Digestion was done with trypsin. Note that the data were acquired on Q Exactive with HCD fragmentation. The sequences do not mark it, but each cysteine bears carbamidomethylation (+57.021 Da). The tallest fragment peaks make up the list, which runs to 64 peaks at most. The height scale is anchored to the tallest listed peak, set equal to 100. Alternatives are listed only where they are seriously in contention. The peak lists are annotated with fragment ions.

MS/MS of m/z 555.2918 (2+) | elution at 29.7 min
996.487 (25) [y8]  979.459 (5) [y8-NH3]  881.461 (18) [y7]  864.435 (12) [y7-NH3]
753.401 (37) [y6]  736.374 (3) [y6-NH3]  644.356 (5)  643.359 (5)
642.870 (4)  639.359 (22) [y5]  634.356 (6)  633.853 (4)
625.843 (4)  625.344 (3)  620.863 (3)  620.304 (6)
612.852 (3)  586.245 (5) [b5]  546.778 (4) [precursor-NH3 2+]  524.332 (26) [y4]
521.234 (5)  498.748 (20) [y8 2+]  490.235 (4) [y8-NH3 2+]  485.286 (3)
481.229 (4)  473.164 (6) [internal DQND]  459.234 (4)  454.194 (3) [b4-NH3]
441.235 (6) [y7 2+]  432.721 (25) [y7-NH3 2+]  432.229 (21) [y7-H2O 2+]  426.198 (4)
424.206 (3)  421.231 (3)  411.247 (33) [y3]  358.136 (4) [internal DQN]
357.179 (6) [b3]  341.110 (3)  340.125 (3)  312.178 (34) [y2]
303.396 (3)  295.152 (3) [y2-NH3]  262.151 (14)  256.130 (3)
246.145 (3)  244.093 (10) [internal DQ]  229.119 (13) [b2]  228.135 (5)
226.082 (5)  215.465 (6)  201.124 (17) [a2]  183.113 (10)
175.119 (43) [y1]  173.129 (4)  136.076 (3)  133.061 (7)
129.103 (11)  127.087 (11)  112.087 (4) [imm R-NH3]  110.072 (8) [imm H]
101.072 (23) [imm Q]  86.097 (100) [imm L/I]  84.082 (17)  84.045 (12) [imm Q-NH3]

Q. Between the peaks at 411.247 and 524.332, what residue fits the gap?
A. Difference 113.085, in line with leucine or isoleucine (L/I) (residue mass 113.084).

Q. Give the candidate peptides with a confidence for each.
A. IDQNDIVHR
Assignment confidence: very strong
Close rivals: none found

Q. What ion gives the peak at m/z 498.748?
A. The peak at m/z 498.748 is the ion y8 2+, which here means the last 8 residues (DQNDIVHR), charge 2+.